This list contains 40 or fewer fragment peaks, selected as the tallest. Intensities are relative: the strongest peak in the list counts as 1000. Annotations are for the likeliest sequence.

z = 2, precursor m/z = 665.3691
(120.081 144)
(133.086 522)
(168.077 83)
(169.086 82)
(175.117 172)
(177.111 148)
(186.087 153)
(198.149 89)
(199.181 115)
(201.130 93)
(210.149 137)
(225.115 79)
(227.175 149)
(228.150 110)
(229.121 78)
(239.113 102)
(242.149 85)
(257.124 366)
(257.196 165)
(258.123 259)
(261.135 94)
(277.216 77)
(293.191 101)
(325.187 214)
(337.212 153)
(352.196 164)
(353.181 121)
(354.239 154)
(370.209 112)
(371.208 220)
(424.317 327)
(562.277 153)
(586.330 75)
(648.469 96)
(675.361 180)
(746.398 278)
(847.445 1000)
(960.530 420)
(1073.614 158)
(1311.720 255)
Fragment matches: 175.117 -> y1 +R; 562.277 -> y4 +LC[Carbamidomethyl]N; 675.361 -> y5 +L; 746.398 -> y6 +A; 847.445 -> y7 +T; 960.530 -> y8 +I; 1073.614 -> y9 +L; 186.087 -> b2 +QG; 257.124 -> b3 +A; 370.209 -> b4 +L; 168.077 -> b2-H2O; 239.113 -> b3-H2O; 352.196 -> b4-H2O; 353.181 -> b4-NH3; 199.181 -> internal-LI-CO; 227.175 -> internal-LI; 242.149 -> internal-GAL
Proposed peptide: QGALITALLC[Carbamidomethyl]NR
Confidence in the match: firm, 99%
Close rivals: nothing close
Modifications: carbamidomethylation on C10
Molecular formula: C56H100N18O17S
Calculated monoisotopic mass: 1328.7235 Da
Precursor mass error: +0.1 ppm
Share of listed intensity explained: 51%
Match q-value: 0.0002
Protein match: Translation initiation factor eIF2B subunit gamma (LOC112293175, A0A2K1J6L9)
Position in protein: 133-144
Measured neutral mass: 1328.724 Da
Order taken from the database: Q1-G2, L9-N11

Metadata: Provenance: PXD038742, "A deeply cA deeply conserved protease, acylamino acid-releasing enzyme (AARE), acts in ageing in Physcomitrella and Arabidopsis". Sample conditions: organism: Physcomitrella patens. The proteins were cleaved with trypsin. The peptides were measured on Q Exactive.